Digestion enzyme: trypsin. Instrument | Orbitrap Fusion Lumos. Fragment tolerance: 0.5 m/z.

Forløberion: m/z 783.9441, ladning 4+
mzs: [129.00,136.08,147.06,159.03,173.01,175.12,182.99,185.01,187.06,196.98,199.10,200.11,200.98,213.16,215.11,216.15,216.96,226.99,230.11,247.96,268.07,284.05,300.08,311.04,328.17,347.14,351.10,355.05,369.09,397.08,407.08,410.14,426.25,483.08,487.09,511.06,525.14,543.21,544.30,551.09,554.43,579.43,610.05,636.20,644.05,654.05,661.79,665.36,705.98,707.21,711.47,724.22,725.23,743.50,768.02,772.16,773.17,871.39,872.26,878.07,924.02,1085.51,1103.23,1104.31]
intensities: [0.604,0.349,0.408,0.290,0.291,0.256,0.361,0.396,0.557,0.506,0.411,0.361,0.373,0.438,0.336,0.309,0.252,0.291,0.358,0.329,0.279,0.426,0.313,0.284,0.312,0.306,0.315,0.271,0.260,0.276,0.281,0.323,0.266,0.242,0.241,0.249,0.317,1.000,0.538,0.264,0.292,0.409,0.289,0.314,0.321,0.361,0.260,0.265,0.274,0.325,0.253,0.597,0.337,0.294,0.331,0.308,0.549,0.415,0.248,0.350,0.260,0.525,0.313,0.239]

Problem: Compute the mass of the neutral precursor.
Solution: 3131.747 Da, which is the difference m/z − 1.00728 multiplied by 4.

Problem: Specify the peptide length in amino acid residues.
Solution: Number of residues: 31.

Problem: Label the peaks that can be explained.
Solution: 147.06 y1 | 247.96 y2 | 347.14 y3 | 543.21 y5 | 772.16 y7 | 871.39 y8 | 1085.51 y10 | 328.17 b3 | 213.16 b4++ | 724.22 b7 | 654.05 b13++ | 129.00 y1-H2O | 311.04 b3-NH3 | 407.08 b4-H2O | 300.08 a3 | 397.08 a4 | 725.23 b7 isotope | 872.26 y8 isotope

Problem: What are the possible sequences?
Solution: {"AKQPDLAPGLTTIGASPTQTVTLVTQPVVTK": "99%"}

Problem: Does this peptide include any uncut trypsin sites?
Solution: It contains 1, located after K2.

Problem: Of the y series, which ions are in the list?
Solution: y1, y2, y3, y5, y7, y8 and y10.

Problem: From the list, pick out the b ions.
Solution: b3, b4, b7 and b13.

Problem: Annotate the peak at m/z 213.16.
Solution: The ion observed at m/z 213.16 is b4++. It represents the first 4 residues (AKQP), charge 2+.